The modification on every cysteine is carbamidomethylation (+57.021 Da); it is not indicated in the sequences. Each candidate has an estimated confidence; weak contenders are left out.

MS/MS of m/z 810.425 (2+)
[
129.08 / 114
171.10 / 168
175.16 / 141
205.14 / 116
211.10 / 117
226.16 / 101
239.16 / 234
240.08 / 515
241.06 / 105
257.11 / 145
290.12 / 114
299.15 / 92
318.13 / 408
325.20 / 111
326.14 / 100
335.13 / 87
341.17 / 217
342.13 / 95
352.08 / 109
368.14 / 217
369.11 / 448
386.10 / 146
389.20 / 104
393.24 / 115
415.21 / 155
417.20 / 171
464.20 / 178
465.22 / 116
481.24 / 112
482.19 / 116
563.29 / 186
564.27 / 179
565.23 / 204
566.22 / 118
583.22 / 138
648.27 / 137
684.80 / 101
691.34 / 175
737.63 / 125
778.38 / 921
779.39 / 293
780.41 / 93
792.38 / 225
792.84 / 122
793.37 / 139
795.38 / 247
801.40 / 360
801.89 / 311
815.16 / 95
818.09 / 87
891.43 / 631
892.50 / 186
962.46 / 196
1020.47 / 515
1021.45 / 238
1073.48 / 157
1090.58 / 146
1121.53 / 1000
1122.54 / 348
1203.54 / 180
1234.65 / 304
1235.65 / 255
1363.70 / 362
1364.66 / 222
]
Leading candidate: QQELTEISQVAFAR - 0.99
Modifications: none | Elemental formula: C70H114N20O24 | Calculated mass: 1618.8315 Da | Explained intensity: 61% | Bond coverage: 11 of 13 | From protein: Taurine dioxygenase (Tery_3110, Q10ZT1) | Location: 65-78 | Neutral mass: 1618.835 Da
Peaks accounted for: 1121.53 y10 | 778.38 y7 | 891.43 y8 | 1020.47 y9 | 240.08 b2-NH3 | 369.11 b3-NH3 | 1363.70 y12 | 801.40 precursor-H2O++ | 1122.54 y10 13C | 1234.65 y11 | 779.39 y7 13C | 1235.65 y11 13C | 1021.45 y9 13C | 239.16 b2-H2O | 1364.66 y12 13C | 368.14 b3-H2O | 563.29 y5 | 892.50 y8 13C | 464.20 y4 | 691.34 y6 | 386.10 b3 | 257.11 b2 | 175.16 y1 | 583.22 b5-NH3 | 482.19 b4-NH3 | 393.24 y3 | 481.24 b4-H2O

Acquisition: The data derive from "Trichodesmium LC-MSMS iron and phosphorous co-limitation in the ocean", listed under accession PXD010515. Sample origin: Trichodesmium erythraeum IMS101. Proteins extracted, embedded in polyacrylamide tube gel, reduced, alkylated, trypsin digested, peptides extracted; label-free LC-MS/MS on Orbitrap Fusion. Sample details: strain: IMS101. Digested with trypsin. The peptides were measured on Orbitrap Fusion. The fragment scans are low resolution (about ±0.5 m/z).